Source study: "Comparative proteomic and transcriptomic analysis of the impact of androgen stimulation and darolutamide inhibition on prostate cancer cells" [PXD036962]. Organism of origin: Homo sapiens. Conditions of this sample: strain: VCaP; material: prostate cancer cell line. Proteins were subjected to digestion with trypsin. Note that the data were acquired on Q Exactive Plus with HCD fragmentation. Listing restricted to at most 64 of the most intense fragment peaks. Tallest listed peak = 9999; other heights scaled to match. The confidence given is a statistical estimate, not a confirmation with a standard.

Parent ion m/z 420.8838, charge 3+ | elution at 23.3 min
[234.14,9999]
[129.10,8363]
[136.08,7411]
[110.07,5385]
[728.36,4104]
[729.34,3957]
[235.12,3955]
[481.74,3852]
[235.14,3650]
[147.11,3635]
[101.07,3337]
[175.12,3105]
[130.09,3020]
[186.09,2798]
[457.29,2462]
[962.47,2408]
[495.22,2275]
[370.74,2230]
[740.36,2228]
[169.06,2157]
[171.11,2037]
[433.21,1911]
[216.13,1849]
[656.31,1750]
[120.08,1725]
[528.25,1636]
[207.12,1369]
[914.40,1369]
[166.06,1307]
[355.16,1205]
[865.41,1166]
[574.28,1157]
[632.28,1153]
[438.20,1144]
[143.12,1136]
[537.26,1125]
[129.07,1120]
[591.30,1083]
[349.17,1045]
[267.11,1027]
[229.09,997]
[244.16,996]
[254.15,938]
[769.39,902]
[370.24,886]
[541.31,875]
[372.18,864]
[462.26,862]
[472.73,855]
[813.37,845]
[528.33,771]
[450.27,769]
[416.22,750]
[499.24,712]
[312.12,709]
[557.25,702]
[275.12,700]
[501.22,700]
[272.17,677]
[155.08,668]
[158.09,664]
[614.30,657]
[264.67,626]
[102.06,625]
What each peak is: y1 = 147.11; y2 = 234.14; y3 = 349.17; y4 = 462.26; y5 = 591.30; y6 = 728.36; y7 = 865.41; y7^2+ = 433.21; y8 = 962.47; y8^2+ = 481.74; y10^2+ = 574.28; b2 = 171.11; y1-18 = 129.10; y1-17 = 130.09; y2-18 = 216.13; y8-18^2+ = 472.73; a2 = 143.12; int(PHH) = 372.18; int(HELD) = 495.22; int(PHHE) = 501.22; int(PHHEL) = 614.30; int(PHHELD) = 729.34; imm. Q = 101.07; imm. E = 102.06; imm. H = 110.07
First choice: LGQPHHELDSK - 0.99
Precursor error: +2.9 ppm | Backbone bonds with an ion: 10 of 10 | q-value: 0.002 | Source protein: RNA-binding protein Musashi homolog 2 (MSI2, Q96DH6) | Protein positions: 79-89 | Protein's organism: Homo sapiens | Precursor neutral mass: 1259.630 Da | Peptide ends: one end was not made by the enzyme